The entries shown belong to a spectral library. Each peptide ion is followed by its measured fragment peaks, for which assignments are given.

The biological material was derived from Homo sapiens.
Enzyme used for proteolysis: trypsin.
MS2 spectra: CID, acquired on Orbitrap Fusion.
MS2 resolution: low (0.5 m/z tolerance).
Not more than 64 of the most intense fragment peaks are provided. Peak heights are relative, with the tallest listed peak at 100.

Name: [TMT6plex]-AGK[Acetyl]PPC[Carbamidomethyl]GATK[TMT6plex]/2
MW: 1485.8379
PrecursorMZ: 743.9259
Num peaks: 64
230.19 5
301.25 6 b1
375.20 19
376.26 9 y1
477.27 5 y2
480.27 24 y7++
500.25 19 a3
501.66 4
527.69 8
528.35 62 b3
529.98 4
605.22 5 y4
627.14 5
635.54 4
637.81 4
638.58 10
639.22 7
653.46 5
655.73 4
658.81 6
661.12 5
672.05 5
677.56 6
679.89 5
686.46 5
689.66 4
691.01 4
698.08 7
699.42 5
702.95 4
708.24 3
710.99 9
711.94 5
712.84 9
713.85 5
714.89 20
716.14 5
717.24 4
721.60 7
722.30 9 b5
723.08 8
723.96 5
725.01 4
726.17 18
727.50 10
728.86 11
729.83 18
731.04 5
732.18 4
733.00 5
735.03 37 precursor-H2O++
809.09 4
862.37 10 y6
959.48 100 y7
960.59 9 y7 13C
1037.28 5
1111.56 5
1186.65 7 y9
1257.82 7
1328.90 4
1329.89 9
1330.78 4
1331.77 5
1332.86 7
Conf.: very high, 99%

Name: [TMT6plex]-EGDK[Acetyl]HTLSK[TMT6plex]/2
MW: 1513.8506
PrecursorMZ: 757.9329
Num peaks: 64
336.29 6
337.27 5
376.05 6
388.97 5
422.16 15
463.28 10 y2
476.46 6
477.41 12
531.30 31 b3
538.14 4
547.28 100
576.47 8 y3
589.21 4
617.49 53
636.72 5
643.18 7
652.27 7
659.50 6 y4-H2O
672.22 6
673.38 7 a4
677.45 11 y4
678.56 5 y4 13C
679.82 12
680.52 11
687.95 10
700.08 4
701.39 6 b4
714.61 4
715.42 5
720.19 5
725.28 8
726.43 6
727.58 6
728.45 6
729.58 16
731.20 6
734.89 5
736.10 13
736.92 9
739.59 11
740.27 14
741.25 10
742.71 5
748.95 36 precursor-H2O++
780.57 8
814.27 10
838.62 6
842.12 12
843.38 11
869.87 27
883.37 9
884.59 5
895.46 5
925.77 34
926.83 6
939.44 4 b6
984.55 25 y6
1052.53 5 b7
1093.46 14
1094.46 5
1139.49 4 b8
1356.76 7
1359.84 8
1360.77 12
Conf.: very high, 99%